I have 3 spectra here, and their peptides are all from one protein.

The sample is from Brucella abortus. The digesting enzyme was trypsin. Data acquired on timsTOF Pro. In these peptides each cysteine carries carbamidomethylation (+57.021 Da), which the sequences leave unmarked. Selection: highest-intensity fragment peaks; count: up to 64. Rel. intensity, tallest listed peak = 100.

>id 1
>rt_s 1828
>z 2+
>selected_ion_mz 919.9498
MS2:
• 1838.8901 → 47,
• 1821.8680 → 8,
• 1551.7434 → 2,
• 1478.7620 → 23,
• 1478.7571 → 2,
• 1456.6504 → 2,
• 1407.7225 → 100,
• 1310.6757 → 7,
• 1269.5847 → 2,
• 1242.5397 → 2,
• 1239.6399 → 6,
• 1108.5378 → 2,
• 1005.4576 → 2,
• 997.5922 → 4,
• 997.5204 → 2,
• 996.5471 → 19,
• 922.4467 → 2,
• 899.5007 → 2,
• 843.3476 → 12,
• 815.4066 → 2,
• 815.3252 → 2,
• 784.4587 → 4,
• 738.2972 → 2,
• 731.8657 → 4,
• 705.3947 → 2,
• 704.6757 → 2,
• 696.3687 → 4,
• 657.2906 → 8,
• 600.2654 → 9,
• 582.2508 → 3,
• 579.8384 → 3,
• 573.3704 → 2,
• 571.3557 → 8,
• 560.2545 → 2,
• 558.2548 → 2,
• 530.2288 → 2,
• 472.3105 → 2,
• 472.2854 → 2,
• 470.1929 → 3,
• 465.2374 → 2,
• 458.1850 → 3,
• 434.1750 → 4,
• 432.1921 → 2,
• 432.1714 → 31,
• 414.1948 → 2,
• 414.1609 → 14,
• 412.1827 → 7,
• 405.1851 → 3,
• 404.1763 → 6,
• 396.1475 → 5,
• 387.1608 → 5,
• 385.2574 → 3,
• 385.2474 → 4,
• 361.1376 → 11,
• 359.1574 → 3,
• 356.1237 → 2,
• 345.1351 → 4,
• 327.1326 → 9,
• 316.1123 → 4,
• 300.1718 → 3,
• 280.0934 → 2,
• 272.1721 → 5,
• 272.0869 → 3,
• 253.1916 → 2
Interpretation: SSDAAPAGGEPDNVVSLPR (confident)
What each peak is:
272.17 y2 +PR
385.26 y3 +L
472.29 y4 +S
571.36 y5 +V
784.46 y7 +NV
899.50 y8 +D
996.55 y9 +P
1239.64 y12 +GGE
1310.68 y13 +A
1407.72 y14 +P
1478.76 y15 +A
361.14 b4
432.17 b5 +A
600.27 b7 +PA
657.29 b8 +G
843.35 b10 +GE
272.09 b3-H2O
414.16 b5-H2O
582.25 b7-H2O
404.18 a5
1838.89 p
327.13 PDN internal
412.18 PAGGE internal

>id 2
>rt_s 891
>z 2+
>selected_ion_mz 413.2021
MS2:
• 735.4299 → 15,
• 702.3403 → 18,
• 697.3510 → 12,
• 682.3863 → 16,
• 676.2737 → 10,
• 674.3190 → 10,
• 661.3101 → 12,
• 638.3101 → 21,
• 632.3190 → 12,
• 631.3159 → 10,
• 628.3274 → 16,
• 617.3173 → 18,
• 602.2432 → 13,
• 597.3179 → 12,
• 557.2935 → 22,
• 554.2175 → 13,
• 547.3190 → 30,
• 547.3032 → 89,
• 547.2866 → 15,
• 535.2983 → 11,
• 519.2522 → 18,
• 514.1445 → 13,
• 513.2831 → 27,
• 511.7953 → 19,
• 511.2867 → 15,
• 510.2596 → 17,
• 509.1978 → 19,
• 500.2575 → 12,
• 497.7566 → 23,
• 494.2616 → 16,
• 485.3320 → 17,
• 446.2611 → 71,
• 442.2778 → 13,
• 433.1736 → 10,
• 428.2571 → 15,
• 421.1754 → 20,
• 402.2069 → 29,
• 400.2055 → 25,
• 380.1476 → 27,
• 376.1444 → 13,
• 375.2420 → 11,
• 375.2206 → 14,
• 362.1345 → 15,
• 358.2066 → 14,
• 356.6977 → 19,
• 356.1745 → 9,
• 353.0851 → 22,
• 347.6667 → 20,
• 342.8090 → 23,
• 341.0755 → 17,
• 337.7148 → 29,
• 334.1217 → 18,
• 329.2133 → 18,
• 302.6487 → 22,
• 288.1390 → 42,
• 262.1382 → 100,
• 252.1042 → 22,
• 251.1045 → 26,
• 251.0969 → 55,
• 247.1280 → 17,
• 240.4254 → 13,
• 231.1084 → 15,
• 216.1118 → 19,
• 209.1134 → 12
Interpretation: DYTAIDK (confident)
What each peak is:
262.14 y2 +DK
375.22 y3 +I
446.26 y4 +A
547.30 y5 +T
380.15 b3 +DYT
428.26 y4-H2O
362.13 b3-H2O
433.17 b4-H2O
251.10 a2

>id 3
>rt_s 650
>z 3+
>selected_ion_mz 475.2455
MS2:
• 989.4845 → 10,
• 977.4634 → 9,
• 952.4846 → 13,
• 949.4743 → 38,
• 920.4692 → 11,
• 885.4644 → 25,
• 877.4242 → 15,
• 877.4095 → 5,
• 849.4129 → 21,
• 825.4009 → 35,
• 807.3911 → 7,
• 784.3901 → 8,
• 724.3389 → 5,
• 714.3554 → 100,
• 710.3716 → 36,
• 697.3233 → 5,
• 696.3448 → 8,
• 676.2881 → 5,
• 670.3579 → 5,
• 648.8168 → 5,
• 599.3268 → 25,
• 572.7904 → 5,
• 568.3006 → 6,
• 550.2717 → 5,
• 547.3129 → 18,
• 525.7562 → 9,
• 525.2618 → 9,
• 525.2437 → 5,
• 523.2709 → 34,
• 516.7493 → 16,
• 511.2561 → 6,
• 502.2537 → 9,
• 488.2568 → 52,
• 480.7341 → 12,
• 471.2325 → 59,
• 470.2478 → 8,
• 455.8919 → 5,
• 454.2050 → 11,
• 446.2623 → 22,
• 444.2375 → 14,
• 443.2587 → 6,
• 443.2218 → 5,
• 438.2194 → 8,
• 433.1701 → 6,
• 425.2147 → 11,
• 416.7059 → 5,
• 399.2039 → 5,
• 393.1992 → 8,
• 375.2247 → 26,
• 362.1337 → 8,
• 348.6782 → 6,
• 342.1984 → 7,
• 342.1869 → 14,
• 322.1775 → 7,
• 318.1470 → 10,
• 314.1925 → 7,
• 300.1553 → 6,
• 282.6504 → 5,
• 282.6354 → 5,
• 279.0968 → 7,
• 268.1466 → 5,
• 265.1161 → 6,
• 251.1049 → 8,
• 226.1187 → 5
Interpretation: RANEKDYTAIDK (confident)
What each peak is:
375.22 y3 +IDK
446.26 y4 +A
547.31 y5 +T
710.37 y6 +Y
825.40 y7 +D
342.19 b3 +RAN
471.23 b4 +E
599.33 b5 +K
714.36 b6 +D
807.39 y7-H2O
454.21 b4-NH3
696.34 b6-H2O
697.32 b6-NH3
348.68 b6-H2O 2+
480.73 b8-H2O 2+
572.79 b10-H2O 2+
314.19 a3
251.10 DY-CO internal
279.10 DY internal
300.16 AID internal

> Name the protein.
Tim44-like domain-containing protein (BruAb1_2049, Q57AI4).

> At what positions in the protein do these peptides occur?
SSDAAPAGGEPDNVVSLPR (45-63), RANEKDYTAIDK (64-75), DYTAIDK (69-75).

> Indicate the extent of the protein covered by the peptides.
In residues: 31 of 231, or 13%.